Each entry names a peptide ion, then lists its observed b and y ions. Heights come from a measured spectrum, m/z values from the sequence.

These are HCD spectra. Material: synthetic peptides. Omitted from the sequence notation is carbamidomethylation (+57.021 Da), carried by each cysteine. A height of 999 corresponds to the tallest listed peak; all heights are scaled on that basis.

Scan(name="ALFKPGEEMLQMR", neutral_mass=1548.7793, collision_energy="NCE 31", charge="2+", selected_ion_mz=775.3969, mz_values=np.array([175.119,185.128,332.197,460.292,545.755,557.345,609.802,678.343,683.336,807.385,993.449,1090.502,1218.597]), intensity_values=np.array([24,141,66,12,86,19,159,20,47,33,55,999,43]), label=["y1+","b2+","b3+","b4+","y9++","b5+","y10++","y5+","y11++","y6+","y8+","y9+","y10+"])

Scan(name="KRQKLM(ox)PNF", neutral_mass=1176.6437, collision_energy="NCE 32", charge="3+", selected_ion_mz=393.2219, mz_values=np.array([166.086,271.182,280.129,285.203,327.724,377.182,401.242,413.262,449.768,506.790,541.357,654.441,801.476]), intensity_values=np.array([812,34,30,60,114,23,999,57,94,435,159,186,232]), label=["y1+","b4++","y2+","b2+","b5++","y3+","b6++","b3+","b7++","b8++","b4+","b5+","b6+"])

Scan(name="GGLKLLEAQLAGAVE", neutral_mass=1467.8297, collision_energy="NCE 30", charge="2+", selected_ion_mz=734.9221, mz_values=np.array([148.060,228.134,247.129,318.166,356.224,356.229,375.187,391.742,446.225,455.771,469.313,512.313,547.832,559.309,576.343,582.397,611.861,661.396,687.367,711.440,758.404,782.477,910.536,1023.620,1094.657,1151.678,1222.715,1321.784]), intensity_values=np.array([365,228,999,50,98,98,95,125,94,544,153,662,405,68,460,270,79,8,18,247,10,182,585,156,143,99,302,13]), label=["y1+","b3+","y2+","y3+","b7++","b4+","y4+","b8++","y5+","b9++","b5+","b10++","b11++","y6+","b12++","b6+","b13++","b14++","y7+","b7+","y8+","b8+","b9+","b10+","b11+","b12+","b13+","b14+"])